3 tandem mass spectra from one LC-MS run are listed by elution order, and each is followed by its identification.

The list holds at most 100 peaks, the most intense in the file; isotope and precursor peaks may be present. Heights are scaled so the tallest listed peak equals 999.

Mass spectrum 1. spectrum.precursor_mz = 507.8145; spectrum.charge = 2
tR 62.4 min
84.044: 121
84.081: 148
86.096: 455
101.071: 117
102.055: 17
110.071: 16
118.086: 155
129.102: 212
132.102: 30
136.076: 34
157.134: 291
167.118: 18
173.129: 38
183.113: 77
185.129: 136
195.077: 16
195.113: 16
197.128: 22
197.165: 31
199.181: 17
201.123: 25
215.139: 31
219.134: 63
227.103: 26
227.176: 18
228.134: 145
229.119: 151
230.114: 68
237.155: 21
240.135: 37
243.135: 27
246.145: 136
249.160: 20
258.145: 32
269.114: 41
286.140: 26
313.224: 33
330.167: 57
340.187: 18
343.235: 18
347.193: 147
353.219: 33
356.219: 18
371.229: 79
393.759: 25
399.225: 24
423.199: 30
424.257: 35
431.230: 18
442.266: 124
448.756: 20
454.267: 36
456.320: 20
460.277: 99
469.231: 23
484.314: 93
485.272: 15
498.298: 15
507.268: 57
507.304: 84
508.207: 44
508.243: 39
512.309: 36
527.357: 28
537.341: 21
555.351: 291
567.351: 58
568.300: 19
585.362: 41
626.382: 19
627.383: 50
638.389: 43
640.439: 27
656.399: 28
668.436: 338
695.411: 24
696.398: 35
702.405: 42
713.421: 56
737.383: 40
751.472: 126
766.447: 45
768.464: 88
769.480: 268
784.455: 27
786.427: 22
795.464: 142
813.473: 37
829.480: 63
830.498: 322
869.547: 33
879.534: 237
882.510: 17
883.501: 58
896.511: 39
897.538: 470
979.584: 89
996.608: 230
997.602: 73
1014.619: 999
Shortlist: {"AIKEILTQV": "99%"}
Modifications: none; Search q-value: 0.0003; Source protein: Clusterin-associated protein 1 (CLUAP1, Q96AJ1); Protein's organism: Homo sapiens
Peak assignments: 118.09 is y1 +V, 246.15 is y2 +Q, 347.19 is y3 +T, 460.28 is y4 +L, 702.41 is y6 +EI, 830.50 is y7 +K, 185.13 is b2 +AI, 313.22 is b3 +K, 442.27 is b4 +E, 555.35 is b5 +I, 668.44 is b6 +L, 769.48 is b7 +T, 897.54 is b8 +Q, 228.13 is y2-18, 229.12 is y2-17, 330.17 is y3-17, 813.47 is y7-17, 167.12 is b2-18, 424.26 is b4-18, 537.34 is b5-18, 751.47 is b7-18, 879.53 is b8-18, 157.13 is a2, 527.36 is a5, 640.44 is a6, 869.55 is a8, 1014.62 is precursor, 197.13 is LT-18 internal, 199.18 is IL-28 internal, 215.14 is LT internal, 227.18 is IL internal, 230.11 is TQ internal, 240.14 is KE-18 internal, 243.14 is EI internal, 258.15 is KE internal, 353.22 is IKE-18 internal, 356.22 is EIL internal, 371.23 is IKE internal, 484.31 is IKEI internal, 84.04 is imm(E-18), 84.08 is imm(K-17), 86.10 is imm(L/I), 101.07 is imm(Q), 102.06 is imm(E)
Further peaks fit a co-eluting peptide: KVPEIEVTV [z=2] - 219.13 is y2, 454.27 is b4, 567.35 is b5, 696.40 is b6, 786.43 is y7, 795.46 is b7, 896.51 is b8

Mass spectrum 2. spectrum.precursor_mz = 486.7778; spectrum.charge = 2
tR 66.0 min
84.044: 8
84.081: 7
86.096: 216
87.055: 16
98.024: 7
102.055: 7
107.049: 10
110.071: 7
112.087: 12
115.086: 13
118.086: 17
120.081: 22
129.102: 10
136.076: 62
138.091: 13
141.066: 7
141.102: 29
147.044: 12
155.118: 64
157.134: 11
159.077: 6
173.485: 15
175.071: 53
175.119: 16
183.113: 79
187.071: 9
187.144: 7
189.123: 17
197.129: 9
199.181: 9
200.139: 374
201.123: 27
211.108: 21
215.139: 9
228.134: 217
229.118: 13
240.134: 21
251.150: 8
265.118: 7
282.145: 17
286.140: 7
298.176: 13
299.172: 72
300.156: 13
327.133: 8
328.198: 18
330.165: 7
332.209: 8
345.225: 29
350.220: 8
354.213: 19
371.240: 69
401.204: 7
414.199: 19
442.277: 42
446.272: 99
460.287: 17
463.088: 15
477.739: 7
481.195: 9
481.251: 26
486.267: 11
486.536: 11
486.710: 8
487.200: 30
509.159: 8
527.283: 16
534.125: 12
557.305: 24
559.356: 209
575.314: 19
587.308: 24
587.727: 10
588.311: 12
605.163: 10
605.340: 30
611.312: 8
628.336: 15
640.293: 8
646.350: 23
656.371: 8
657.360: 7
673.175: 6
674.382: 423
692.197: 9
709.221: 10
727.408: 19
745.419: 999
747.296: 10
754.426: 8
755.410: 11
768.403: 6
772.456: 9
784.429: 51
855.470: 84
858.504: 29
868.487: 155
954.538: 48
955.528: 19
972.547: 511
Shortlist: {"NLADLTRAV": "99%"}
Modifications: none; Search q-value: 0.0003; Source protein: Transcription elongation factor SPT6 (SUPT6H, Q7KZ85); Protein's organism: Homo sapiens
Peak assignments: 118.09 is y1 +V, 189.12 is y2 +A, 345.23 is y3 +R, 446.27 is y4 +T, 559.36 is y5 +L, 674.38 is y6 +D, 745.42 is y7 +A, 858.50 is y8 +L, 228.13 is b2 +NL, 299.17 is b3 +A, 414.20 is b4 +D, 527.28 is b5 +L, 628.34 is b6 +T, 784.43 is b7 +R, 855.47 is b8 +A, 328.20 is y3-17, 656.37 is y6-18, 657.36 is y6-17, 727.41 is y7-18, 211.11 is b2-17, 282.15 is b3-17, 87.06 is a1, 200.14 is a2, 972.55 is precursor, 159.08 is AD-28 internal, 187.07 is AD internal, 187.14 is LT-28 internal, 197.13 is LT-18 internal, 201.12 is DL-28 internal, 215.14 is LT internal, 229.12 is DL internal, 300.16 is LAD internal, 330.17 is DLT internal, 371.24 is LTR internal, 401.20 is ADLT internal, 442.28 is LTRA internal, 486.27 is DLTR internal, 86.10 is imm(L/I), 112.09 is imm(R-17)

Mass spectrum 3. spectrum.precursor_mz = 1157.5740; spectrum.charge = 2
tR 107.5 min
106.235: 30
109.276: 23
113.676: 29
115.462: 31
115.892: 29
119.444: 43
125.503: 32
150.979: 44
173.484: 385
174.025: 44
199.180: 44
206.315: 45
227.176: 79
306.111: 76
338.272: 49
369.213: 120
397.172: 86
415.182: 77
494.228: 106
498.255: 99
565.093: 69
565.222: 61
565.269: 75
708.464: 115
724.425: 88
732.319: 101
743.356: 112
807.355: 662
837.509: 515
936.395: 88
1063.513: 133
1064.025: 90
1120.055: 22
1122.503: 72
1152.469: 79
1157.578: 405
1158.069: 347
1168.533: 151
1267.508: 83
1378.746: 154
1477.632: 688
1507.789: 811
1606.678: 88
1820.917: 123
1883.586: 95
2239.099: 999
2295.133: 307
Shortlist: {"LLLPTGLEPLDSEEPSETM[+15.9949]GLG": "90%"}
Modifications: oxidation on M19; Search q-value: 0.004; Source protein: Podocalyxin-like protein 2 (PODXL2, Q9NZ53); Protein's organism: Homo sapiens
Peak assignments: 494.23 is y5, 807.36 is y8 +PSE, 936.40 is y9 +E, 1152.47 is y11 +SE, 1267.51 is y12 +D, 1477.63 is y14 +PL, 1606.68 is y15 +E, 227.18 is b2 +LL, 708.46 is b7, 837.51 is b8 +E, 1378.75 is b13, 1507.79 is b14 +E, 1820.92 is b17 +PSE, 2239.10 is b21, 743.36 is y8-64, 199.18 is a2, 1157.58 is precursor^2, 306.11 is TM[+15.9949]G internal, 369.21 is LPTG internal, 415.18 is PSET internal, 498.26 is PTGLE internal

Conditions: Species of origin: Homo sapiens. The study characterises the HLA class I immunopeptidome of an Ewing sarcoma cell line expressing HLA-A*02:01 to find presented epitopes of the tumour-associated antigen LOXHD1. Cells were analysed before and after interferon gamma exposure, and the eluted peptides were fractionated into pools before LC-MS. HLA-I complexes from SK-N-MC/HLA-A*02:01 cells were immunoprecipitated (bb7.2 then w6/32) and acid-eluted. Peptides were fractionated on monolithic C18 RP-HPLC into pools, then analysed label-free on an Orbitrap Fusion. Conditions of this sample: run type: fraction series; strain: SK-N-MC expressing HLA-A*02:01; material: cells; health: Ewing sarcoma; treatment: untreated; extract: HLA class I peptides (bb7.2 immunoprecipitation); fraction: 1. Protease: none. The mass spectrometer used for acquisition was Orbitrap Fusion.